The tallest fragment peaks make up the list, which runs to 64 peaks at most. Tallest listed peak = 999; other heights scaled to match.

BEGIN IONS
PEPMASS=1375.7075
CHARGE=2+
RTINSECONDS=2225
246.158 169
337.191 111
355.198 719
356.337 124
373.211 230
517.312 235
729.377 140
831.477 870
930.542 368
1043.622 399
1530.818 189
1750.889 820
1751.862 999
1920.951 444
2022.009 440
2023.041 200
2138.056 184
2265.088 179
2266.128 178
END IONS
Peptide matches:
- GTITIQDTGIGM(+31.99)TQEELVSNLGTIAR - tentative
Measured neutral mass: 2749.400 Da
Assignments: 246.158 -> y2, 517.312 -> y5, 831.477 -> y8, 930.542 -> y9, 1043.622 -> y10, 1530.818 -> y14, 1750.889 -> y16, 1920.951 -> y18, 2022.009 -> y19, 2265.088 -> y21, 373.211 -> b4, 729.377 -> b7, 355.198 -> b4-18

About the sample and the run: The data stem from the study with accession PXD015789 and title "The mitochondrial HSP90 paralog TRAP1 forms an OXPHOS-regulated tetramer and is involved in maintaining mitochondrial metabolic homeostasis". The sample was sourced from Homo sapiens. Conditions of this sample: strain: HEK293T; material: mitochondrial lysate pull-down; treatment: bait: TRAP1 wild type. Cleavage enzyme: trypsin. The spectra come from Q Exactive, and fragmentation was by HCD.